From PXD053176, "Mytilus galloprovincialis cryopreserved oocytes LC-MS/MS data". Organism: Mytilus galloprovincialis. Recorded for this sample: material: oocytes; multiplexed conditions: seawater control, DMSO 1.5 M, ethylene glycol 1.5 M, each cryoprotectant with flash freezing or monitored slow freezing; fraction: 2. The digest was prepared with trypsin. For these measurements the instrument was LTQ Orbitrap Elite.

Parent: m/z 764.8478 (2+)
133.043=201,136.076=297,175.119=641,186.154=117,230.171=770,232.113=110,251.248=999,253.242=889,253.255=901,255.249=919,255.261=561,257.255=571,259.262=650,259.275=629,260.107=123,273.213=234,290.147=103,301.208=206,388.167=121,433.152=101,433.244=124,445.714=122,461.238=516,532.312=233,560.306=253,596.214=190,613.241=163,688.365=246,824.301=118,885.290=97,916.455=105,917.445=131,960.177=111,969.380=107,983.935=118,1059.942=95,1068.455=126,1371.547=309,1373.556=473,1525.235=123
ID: [+229.1629]-AC[+57.0215]VQNNYC[+57.0215]DR (prob. 0.99)
Modified residues: a TMT 6/10/11-plex tag on the N-terminus, carbamidomethylation on C2 and carbamidomethylation on C8
Precursor mass error: +3.2 ppm
Share of listed intensity explained: 38%
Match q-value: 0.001
Source protein: TNFR-Cys domain-containing protein (MGAL_10B039164, A0A8B6DDN9)
Location: 115-124
Observed mass: 1527.681 Da
Annotated peaks:
230.171 whole tag
175.119 y1+
461.238 b2+
136.076 imm(Y)
560.306 b3+
688.365 b4+
273.213 a1+
532.312 a3+
301.208 b1+
133.043 imm(C(cam))
596.214 y4-NH3+
613.241 y4+
1068.455 y8+
433.244 a2+
388.167 internal C[+57.0215]VQ
824.301 y6-NH3+
969.380 y7+
916.455 b6+
290.147 y2+
433.152 y3-NH3+